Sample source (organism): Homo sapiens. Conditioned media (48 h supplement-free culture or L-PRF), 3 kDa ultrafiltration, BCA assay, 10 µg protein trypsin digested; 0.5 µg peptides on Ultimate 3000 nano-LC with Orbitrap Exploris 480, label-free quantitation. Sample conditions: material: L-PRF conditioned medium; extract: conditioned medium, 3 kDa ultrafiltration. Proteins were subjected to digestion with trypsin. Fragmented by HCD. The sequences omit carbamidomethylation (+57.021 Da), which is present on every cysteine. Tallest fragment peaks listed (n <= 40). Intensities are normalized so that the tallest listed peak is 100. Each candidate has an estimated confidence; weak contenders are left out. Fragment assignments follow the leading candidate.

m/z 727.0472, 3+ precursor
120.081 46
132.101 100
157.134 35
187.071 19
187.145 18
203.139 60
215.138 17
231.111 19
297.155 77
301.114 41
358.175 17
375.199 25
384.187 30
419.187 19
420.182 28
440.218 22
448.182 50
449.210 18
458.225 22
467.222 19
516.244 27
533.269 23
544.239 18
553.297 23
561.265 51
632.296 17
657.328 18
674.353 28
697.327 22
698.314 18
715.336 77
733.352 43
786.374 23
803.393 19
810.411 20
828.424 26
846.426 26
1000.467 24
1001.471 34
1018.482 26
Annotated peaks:
* 132.101 = y1
* 203.139 = y2
* 187.071 = b2
* 301.114 = b3
* 448.182 = b4
* 561.265 = b5
* 674.353 = b6
* 803.393 = b7
* 1018.482 = b9
* 544.239 = b5-NH3
* 657.328 = b6-NH3
* 1000.467 = b9-H2O
* 533.269 = a5
* 187.145 = int. TL-CO
* 215.138 = int. TL
* 297.155 = int. PAQ
* 375.199 = int. NFL
* 384.187 = int. PAQS
* 458.225 = int. LENT
* 120.081 = F immonium
Top hit: ADNFLLENTLPAQSTFTLAI
Match confidence: high, 90%
Runners-up: none close
Molecular formula: C99H155N23O32
Calculated monoisotopic mass: 2178.1208 Da
Cleavages seen: 9 of 19
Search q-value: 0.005
From protein: Complement C5 (C5, P01031)
Protein positions: 1171-1190
Species: Homo sapiens
Neutral mass: 2178.120 Da
Termini: one end was not made by the enzyme